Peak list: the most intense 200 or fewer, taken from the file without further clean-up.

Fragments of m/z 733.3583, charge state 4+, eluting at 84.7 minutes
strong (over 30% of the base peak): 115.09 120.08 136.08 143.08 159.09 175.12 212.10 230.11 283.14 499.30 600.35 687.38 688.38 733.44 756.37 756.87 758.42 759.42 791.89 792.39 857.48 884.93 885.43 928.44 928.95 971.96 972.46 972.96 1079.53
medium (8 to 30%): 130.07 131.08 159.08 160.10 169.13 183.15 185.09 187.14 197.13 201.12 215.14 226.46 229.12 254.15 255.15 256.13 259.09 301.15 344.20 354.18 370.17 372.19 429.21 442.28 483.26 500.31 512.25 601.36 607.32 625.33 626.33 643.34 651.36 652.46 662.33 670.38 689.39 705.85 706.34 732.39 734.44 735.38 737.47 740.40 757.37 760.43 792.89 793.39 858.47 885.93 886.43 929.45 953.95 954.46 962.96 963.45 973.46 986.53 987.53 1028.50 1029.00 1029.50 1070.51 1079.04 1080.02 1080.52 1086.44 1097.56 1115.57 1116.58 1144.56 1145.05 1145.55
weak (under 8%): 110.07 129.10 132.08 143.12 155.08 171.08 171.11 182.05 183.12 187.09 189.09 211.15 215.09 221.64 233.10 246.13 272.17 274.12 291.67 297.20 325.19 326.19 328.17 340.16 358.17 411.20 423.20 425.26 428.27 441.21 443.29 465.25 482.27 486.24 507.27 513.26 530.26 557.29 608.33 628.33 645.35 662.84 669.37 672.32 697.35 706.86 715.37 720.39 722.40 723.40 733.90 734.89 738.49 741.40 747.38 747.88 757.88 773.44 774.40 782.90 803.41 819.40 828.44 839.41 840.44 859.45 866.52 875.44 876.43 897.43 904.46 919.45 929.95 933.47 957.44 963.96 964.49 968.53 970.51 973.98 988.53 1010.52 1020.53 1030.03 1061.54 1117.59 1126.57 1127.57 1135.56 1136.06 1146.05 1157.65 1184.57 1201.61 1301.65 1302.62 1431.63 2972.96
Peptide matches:
- AASAAGTIMTLSSWATSSVEEVASTGPGIR and a sodium ion in place of a proton (+21.982 Da), position not fixed by the fragments (prob. 90%)
Precursor neutral mass: 2929.404 Da
Peak identities:
115.09	a2
131.08	internal AS-CO
143.08	b2
143.12	internal VA-CO
155.08	internal GP
159.08	internal AS
159.09	W immonium
160.10	W immonium 13C
171.08	internal TS-H2O
171.11	internal VA
175.12	y1
183.12	internal LS-H2O
187.14	internal TI-CO
189.09	internal TS
197.13	internal TI-H2O
201.12	internal LS
212.10	b3-H2O
215.09	internal MT-H2O
215.14	internal TI
221.64	y4++
229.12	internal EV
230.11	b3
233.10	internal MT
246.13	internal SW-CO
256.13	internal TGP
274.12	internal SW
283.14	b4-H2O
291.67	y6-H2O++
301.15	b4
344.20	y7++
354.18	b5-H2O
372.19	b5
411.20	b6-H2O
425.26	y4-NH3
429.21	b6
442.28	y4
482.27	y5-NH3
499.30	y5
500.31	y5 13C
512.25	b7-H2O
530.26	b7
600.35	y6
625.33	b8-H2O
626.33	b8-H2O 13C
643.34	b8
662.33	y13++
669.37	y7-H2O
687.38	y7
688.38	y7 13C
689.39	y7 13C2
705.85	y14++
740.40	y8-H2O
741.40	y8-H2O 13C
756.37	y15++
756.87	y15++ 13C
757.37	y15++ 13C2
757.88	y15++ 13C3
758.42	y8
759.42	y8 13C
760.43	y8 13C2
791.89	y16++
792.39	y16++ 13C
792.89	y16++ 13C2
793.39	y16++ 13C3
875.44	b10
884.93	y17++
885.43	y17++ 13C
885.93	y17++ 13C2
886.43	y17++ 13C3
928.44	y18++
928.95	y18++ 13C
929.45	y18++ 13C2
929.95	y18++ 13C3
962.96	y19-H2O++
968.53	y10-H2O
970.51	b11-H2O
971.96	y19++
972.46	y19++ 13C
972.96	y19++ 13C2
973.46	y19++ 13C3
986.53	y10
1028.50	y20++
1029.00	y20++ 13C
1029.50	y20++ 13C2
1079.04	y21++
1144.56	y22++
1145.05	y22++ 13C
1145.55	y22++ 13C2
1146.05	y22++ 13C3

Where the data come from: The digestion used trypsin. Precursor fragmentation: HCD.